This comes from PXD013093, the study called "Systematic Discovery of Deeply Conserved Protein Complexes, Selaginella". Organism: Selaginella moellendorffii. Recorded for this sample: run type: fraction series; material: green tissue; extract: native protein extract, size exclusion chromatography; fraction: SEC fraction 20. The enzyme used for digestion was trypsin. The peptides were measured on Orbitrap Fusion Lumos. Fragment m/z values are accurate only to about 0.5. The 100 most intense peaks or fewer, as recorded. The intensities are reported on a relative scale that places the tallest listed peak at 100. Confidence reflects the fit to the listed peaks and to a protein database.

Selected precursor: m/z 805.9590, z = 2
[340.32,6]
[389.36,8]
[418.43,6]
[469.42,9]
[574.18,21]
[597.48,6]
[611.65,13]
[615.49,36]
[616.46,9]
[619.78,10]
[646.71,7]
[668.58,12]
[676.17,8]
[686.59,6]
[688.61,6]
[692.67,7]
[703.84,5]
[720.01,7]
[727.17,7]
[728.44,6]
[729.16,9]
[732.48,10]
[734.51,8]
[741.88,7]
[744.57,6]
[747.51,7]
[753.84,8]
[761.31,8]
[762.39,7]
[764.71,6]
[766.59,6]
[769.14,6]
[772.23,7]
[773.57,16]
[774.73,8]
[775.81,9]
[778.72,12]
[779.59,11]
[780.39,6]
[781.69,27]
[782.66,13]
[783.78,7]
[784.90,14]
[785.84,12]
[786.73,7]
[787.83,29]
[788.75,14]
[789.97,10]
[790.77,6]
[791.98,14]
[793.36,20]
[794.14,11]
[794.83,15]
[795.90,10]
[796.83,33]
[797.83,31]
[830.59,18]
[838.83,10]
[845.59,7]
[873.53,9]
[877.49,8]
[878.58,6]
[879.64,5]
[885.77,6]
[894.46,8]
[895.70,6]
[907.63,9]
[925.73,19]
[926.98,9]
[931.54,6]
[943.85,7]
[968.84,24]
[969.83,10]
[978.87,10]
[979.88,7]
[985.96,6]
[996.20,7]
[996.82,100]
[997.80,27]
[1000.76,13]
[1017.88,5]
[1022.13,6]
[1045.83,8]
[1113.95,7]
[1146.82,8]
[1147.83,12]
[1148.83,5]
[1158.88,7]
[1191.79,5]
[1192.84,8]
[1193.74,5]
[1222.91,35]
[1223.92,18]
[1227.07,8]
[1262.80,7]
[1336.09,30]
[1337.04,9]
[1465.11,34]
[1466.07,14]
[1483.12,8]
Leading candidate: RVEILGLGSAPELEK (confidence 99%)
Formula: C71H123N19O23; Intensity explained: 47%; Bond coverage: 10 of 14; Measured neutral mass: 1609.903 Da
Labelled peaks:
b10	996.82
y5	615.49
b12	1222.91
b14	1465.11
p-H2O 2+	796.83
b13	1336.09
b7	781.69
b10 isotope	997.80
a10	968.84
b9	925.73
b12 isotope	1223.92
y8	830.59
y7	773.57
b14 isotope	1466.07
b5	611.65
y10	1000.76
b7 isotope	782.66
b6	668.58
b10-H2O	978.87
b8	838.83
y5 isotope	616.46
b13 isotope	1337.04
y7 isotope	774.73
y3	389.36
y9	943.85
y11	1113.95
b7-NH3	764.71
y6	686.59
y5-H2O	597.48